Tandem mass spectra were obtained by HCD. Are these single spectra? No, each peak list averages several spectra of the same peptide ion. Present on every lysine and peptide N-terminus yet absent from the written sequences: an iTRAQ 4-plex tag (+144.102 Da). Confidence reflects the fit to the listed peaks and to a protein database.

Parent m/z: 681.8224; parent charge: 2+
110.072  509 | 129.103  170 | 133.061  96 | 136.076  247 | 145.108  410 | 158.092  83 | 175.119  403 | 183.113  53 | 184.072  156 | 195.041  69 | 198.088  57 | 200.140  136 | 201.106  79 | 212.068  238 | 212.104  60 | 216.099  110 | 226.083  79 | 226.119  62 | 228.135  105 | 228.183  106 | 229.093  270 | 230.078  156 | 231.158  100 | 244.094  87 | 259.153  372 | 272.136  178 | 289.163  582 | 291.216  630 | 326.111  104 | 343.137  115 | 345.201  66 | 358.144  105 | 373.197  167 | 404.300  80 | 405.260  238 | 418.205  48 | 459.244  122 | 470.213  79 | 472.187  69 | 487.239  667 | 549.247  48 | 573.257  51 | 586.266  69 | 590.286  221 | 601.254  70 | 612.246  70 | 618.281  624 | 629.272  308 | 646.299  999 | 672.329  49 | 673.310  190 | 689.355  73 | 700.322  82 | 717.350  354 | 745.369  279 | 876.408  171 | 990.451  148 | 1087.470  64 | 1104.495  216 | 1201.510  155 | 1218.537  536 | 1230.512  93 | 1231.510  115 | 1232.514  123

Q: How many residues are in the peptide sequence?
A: Peptide length = 10 residues.

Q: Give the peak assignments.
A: 175.119 y1 | 289.163 y2 | 418.205 y3 | 549.247 y4 | 646.299 y5 | 745.369 y6 | 876.408 y7 | 990.451 y8 | 1104.495 y9 | 259.153 b1 | 373.197 b2 | 487.239 b3 | 618.281 b4 | 717.350 b5 | 158.092 y1-NH3 | 272.136 y2-NH3 | 629.272 y5-NH3 | 1087.470 y9-NH3 | 470.213 b3-NH3 | 601.254 b4-NH3 | 700.322 b5-NH3 | 231.158 a1 | 345.201 a2 | 459.244 a3 | 590.286 a4 | 689.355 a5 | 673.310 prec-NH3^2+ | 216.099 internal-EN-CO | 226.083 internal-EN-H2O | 229.093 internal-NN | 244.094 internal-EN | 358.144 internal-PME | 472.187 internal-PMEN | 145.108 whole tag

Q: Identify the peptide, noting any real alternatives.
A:
  NNNMVPMENR (high, 99%)

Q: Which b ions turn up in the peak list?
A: b1, b2, b3, b4 and b5.

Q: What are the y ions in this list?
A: y1, y2, y3, y4, y5, y6, y7, y8 and y9.

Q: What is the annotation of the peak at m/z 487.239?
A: m/z 487.239 is b3: the first 3 residues (NNN), charge 1+.